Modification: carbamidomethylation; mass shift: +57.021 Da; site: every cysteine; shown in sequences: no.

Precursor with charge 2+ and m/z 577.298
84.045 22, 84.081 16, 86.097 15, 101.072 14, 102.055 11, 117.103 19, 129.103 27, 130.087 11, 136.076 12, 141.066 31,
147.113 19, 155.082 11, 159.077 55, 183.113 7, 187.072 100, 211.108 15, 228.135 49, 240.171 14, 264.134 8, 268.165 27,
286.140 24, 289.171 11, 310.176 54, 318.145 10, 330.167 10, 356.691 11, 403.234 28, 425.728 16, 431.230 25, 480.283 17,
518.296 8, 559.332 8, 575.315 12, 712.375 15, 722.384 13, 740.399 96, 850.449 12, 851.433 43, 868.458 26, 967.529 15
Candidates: {"GEVQYPGIYK": "99%"}
Modified residues: none
Backbone bonds with an ion: 7 of 9
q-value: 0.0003
Source protein: Putative polysaccharide biosynthesis protein (PBR_1868, D8DUW5)
Protein's organism: Segatella baroniae
Order not fixed by the main ion series: G1-E2, G7-I8
Explained peaks: 187.072 (b2); 740.399 (y6); 159.077 (a2); 310.176 (y2); 228.135 (int VQ); 851.433 (y7-NH3); 129.103 (y1-H2O); 268.165 (int PGI); 868.458 (y7); 431.230 (int YPGI); 286.140 (b3); 84.045 (E-H2O immonium); 147.113 (y1); 480.283 (y4); 84.081 (K-NH3 immonium); 86.097 (L/I immonium); 967.529 (y8); 101.072 (Q immonium); 136.076 (Y immonium); 289.171 (y5++); 155.082 (int PG); 102.055 (E immonium); 130.087 (y1-NH3); 318.145 (int YPG)

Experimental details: The sample was taken from Segatella baroniae B14. Sample details: strain: B14; material: cells; medium: M2-B. Digested with trypsin. Mass spectrometer Q Exactive HF, fragmentation HCD.